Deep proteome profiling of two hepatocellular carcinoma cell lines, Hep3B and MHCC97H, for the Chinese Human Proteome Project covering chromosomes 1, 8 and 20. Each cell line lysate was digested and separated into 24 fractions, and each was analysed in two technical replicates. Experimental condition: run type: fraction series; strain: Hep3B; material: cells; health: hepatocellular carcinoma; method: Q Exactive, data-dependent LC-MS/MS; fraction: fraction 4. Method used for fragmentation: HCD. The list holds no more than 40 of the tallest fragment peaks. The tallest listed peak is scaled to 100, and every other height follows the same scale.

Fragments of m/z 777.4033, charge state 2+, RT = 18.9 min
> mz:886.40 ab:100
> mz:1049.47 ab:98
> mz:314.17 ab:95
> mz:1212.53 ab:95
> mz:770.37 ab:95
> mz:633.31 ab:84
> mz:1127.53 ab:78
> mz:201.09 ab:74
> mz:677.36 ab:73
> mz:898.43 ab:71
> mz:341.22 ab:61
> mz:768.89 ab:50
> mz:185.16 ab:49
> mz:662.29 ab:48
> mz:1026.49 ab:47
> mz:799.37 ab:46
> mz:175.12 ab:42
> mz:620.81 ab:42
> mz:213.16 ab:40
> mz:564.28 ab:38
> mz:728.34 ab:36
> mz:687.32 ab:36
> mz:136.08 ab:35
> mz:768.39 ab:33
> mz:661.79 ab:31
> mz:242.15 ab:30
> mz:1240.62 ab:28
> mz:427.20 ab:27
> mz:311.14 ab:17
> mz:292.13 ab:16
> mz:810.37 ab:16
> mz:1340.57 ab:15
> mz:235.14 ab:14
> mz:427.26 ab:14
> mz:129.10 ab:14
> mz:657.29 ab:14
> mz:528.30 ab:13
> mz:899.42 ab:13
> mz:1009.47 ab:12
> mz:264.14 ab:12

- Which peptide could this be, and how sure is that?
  {"AELLTQQHGLQC[+57.0215]R": 0.90}

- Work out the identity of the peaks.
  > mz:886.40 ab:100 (?)
> mz:1049.47 ab:98 (?)
> mz:314.17 ab:95 (b3)
> mz:1212.53 ab:95 (?)
> mz:770.37 ab:95 (y6)
> mz:633.31 ab:84 (y5)
> mz:1127.53 ab:78 (y9)
> mz:201.09 ab:74 (b2)
> mz:677.36 ab:73 (y11(2+))
> mz:898.43 ab:71 (y7)
> mz:341.22 ab:61 (?)
> mz:768.89 ab:50 (prec-NH3(2+))
> mz:185.16 ab:49 (?)
> mz:662.29 ab:48 (?)
> mz:1026.49 ab:47 (y8)
> mz:799.37 ab:46 (?)
> mz:175.12 ab:42 (y1)
> mz:620.81 ab:42 (y10(2+))
> mz:213.16 ab:40 (?)
> mz:564.28 ab:38 (y9(2+))
> mz:728.34 ab:36 (?)
> mz:687.32 ab:36 (?)
> mz:136.08 ab:35 (?)
> mz:768.39 ab:33 (prec-H2O(2+))
> mz:661.79 ab:31 (?)
> mz:242.15 ab:30 (internal LQ)
> mz:1240.62 ab:28 (y10)
> mz:427.20 ab:27 (?)
> mz:311.14 ab:17 (?)
> mz:292.13 ab:16 (?)
> mz:810.37 ab:16 (?)
> mz:1340.57 ab:15 (?)
> mz:235.14 ab:14 (?)
> mz:427.26 ab:14 (b4)
> mz:129.10 ab:14 (?)
> mz:657.29 ab:14 (?)
> mz:528.30 ab:13 (b5)
> mz:899.42 ab:13 (?)
> mz:1009.47 ab:12 (y8-NH3)
> mz:264.14 ab:12 (?)
Likely co-fragmented peptide: VLQYYSAATEHDR, charge 2, m/z 776.87; its peaks: b2 213.16, b3 341.22, y3 427.20, y5 657.29, y6 728.34, y7 799.37, y8 886.40, y9 1049.47, y10 1212.53